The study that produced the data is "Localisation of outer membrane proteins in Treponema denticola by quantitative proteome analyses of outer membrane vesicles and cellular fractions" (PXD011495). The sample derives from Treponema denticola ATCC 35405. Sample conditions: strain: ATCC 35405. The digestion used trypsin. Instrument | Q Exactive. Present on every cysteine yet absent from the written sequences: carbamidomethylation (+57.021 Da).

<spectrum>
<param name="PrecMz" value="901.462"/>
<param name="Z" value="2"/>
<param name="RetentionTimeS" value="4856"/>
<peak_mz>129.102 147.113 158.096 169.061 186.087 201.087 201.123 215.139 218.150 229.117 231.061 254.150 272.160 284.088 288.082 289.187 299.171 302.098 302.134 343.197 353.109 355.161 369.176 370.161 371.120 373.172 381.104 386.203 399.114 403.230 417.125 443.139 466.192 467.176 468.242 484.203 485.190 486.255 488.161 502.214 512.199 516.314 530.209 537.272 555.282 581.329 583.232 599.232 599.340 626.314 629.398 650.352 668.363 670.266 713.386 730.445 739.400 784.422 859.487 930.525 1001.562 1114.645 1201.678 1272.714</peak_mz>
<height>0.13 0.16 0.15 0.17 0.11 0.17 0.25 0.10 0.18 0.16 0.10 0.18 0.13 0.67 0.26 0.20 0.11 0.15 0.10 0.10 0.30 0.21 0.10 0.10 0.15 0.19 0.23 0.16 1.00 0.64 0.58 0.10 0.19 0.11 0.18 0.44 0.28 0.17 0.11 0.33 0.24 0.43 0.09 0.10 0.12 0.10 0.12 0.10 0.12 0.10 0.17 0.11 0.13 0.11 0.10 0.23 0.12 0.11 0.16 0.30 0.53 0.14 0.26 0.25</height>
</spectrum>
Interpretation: EGDDIASIAAETLLNAAK
Confidence: almost certain, 99%
Mods: none
Molecular formula: C76H128N20O30
Calculated mass: 1800.9105 Da
Matched intensity: 69%
Cleavages seen: 15 of 17
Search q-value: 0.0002
Organism: Treponema denticola
Precursor neutral mass: 1800.909 Da
Order not fixed by the main ion series: E1-D3
Matched peaks:
129.102 → y(1)-H2O+
147.113 → y(1)+
169.061 → b(2)-H2O+
186.087 → NA internal
201.087 → AE internal
201.123 → y(2)-NH3+
215.139 → TL internal
218.150 → y(2)+
229.117 → DI internal
231.061 → DD internal
272.160 → y(3)-NH3+
284.088 → b(3)-H2O+
288.082 → GDD internal
289.187 → y(3)+
299.171 → LNA internal
302.098 → b(3)+
302.134 → AET internal
343.197 → ASIA internal
373.172 → AAET internal
386.203 → y(4)-NH3+
399.114 → b(4)-H2O+
403.230 → y(4)+
417.125 → b(4)+
502.214 → a(5)+
512.199 → b(5)-H2O+
516.314 → y(5)+
530.209 → b(5)+
583.232 → b(6)-H2O+
629.398 → y(6)+
670.266 → b(7)-H2O+
730.445 → y(7)+
859.487 → y(8)+
930.525 → y(9)+
1001.562 → y(10)+
1114.645 → y(11)+
1201.678 → y(12)+
1272.714 → y(13)+